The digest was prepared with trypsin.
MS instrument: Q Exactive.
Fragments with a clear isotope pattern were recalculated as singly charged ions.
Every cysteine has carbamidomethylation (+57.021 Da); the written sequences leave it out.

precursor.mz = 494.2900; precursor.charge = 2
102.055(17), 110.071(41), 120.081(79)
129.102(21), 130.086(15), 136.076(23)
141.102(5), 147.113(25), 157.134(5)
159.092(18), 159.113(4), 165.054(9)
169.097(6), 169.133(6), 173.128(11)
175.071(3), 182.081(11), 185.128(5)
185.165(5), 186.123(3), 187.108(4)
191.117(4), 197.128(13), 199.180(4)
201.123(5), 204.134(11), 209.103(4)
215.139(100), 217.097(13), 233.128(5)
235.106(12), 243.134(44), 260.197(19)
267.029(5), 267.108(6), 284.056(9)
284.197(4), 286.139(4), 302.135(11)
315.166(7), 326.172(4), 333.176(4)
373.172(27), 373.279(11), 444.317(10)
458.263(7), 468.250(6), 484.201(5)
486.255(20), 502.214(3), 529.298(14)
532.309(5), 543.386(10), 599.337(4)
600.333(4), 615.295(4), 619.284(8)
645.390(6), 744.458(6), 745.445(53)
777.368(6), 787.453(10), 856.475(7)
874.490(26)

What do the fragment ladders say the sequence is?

Precursor (2+) at m/z 494.2900: neutral mass 986.565 Da.

The y series is read from the C-terminus and starts from water plus a proton (19.018):
y1 147.113: +128.095 = K
y2 260.197: +113.084 = L/I
y3 373.279: +113.082 = L/I
y4 444.317: +71.038 = A
y5 543.386: +99.069 = V
y7 745.445: +202.059 = a mass that would fit A + M, or D + S
y8 874.490: +129.045 = E
Step from the last y ion to MH+: 113.08 = L/I

For the b series, read from the N-terminus and start from a proton (1.007):
b2 243.134: +242.127 = a mass that would fit E + L/I, or K + N
b ion 615.295: +372.161 = possibly W + W
From the final b ion to the whole peptide (MH+ minus water): 354.27 = a gap (residues unknown)

Sequence with mass gaps: LE[gap 202.059]VALLK. L is written for L/I.

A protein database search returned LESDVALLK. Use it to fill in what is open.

The gap of 202.059 is SD, calculated 202.059.
Calculated mass 986.565 Da; observed 986.565 Da.

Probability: 0.99
Annotated peaks:
a2	215.139
y7	745.445
b2	243.134
int SDVA	373.172
y8	874.490
y1	147.113
y1-H2O	129.102
y2	260.197
immonium E	102.055
y1-NH3	130.086
int SDV	302.135
y3	373.279
y5	543.386
y4	444.317
y8-H2O	856.475
int DVA	286.139
int VAL	284.197
b6	615.295